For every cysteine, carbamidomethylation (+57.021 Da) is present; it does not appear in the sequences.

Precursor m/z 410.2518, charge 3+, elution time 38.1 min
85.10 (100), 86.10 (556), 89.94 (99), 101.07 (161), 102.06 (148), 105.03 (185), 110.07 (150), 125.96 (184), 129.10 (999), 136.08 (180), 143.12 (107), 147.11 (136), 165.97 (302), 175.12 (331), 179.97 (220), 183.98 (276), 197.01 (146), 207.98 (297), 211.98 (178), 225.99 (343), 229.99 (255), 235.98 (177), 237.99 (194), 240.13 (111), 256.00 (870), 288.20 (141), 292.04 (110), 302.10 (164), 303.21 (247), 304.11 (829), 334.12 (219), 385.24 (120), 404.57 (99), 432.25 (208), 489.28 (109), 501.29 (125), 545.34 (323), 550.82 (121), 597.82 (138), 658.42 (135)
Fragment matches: y1 = 175.12; y2 = 303.21; y3 = 432.25; y4 = 545.34; y5 = 658.42; y8^2 = 501.29; y9^2 = 550.82; parent-NH3^3 = 404.57; imm. L/I = 86.10; imm. Q = 101.07; imm. E = 102.06
Putative peptide: KVSQQILEKR, 0.99
Modified residues: none | Calculated monoisotopic mass: 1227.7299 Da | Precursor mass error: +3.0 ppm | Share of listed intensity explained: 25% | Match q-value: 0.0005 | From protein: Complex I assembly factor ACAD9, mitochondrial (ACAD9, Q9H845) | Location: 600-609 | Taxon: Homo sapiens | Observed mass: 1227.734 Da

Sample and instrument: Organisms in this study: Homo sapiens and Mus musculus. Peptides were generated by digestion with trypsin. Which instrument? Q Exactive.